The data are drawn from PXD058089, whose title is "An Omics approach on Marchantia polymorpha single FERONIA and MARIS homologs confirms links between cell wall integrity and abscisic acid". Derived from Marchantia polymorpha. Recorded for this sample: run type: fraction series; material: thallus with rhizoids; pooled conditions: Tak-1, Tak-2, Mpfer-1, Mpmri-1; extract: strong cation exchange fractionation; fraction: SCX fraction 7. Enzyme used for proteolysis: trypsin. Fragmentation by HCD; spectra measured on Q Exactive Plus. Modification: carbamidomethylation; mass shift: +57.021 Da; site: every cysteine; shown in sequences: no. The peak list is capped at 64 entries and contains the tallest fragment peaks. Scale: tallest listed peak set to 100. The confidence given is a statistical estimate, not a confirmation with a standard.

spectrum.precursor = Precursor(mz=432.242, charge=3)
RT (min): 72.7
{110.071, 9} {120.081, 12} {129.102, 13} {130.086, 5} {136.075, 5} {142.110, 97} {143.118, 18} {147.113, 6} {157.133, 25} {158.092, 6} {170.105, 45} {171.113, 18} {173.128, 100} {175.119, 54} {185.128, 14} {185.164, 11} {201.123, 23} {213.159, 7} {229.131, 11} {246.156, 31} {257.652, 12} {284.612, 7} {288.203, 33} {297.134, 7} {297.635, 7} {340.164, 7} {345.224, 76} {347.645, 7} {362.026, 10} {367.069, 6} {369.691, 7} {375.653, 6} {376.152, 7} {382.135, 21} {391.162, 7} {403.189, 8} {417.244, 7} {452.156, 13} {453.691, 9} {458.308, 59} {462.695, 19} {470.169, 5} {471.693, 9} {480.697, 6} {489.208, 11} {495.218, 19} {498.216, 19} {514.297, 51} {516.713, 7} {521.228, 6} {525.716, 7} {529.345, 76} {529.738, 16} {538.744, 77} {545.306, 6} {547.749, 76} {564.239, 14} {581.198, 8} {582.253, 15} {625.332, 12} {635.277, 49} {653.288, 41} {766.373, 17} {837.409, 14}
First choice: DEHLSAIALVAR (confident)
Modifications: none; Elemental formula: C56H95N17O18; Theoretical neutral mass: 1293.7041 Da; Share of listed intensity explained: 36%; Backbone bonds with an ion: 9 of 11; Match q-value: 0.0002; Observed mass: 1293.704 Da
Peaks accounted for: 110.07 [imm H] | 158.09 [y1-17] | 175.12 [y1] | 229.13 [y2-17] | 246.16 [y2] | 345.22 [y3] | 382.14 [b3] | 458.31 [y4] | 495.22 [b4] | 529.35 [y5] | 564.24 [b5-18] | 582.25 [b5] | 635.28 [b6-18] | 653.29 [b6] | 766.37 [b7] | 837.41 [b8]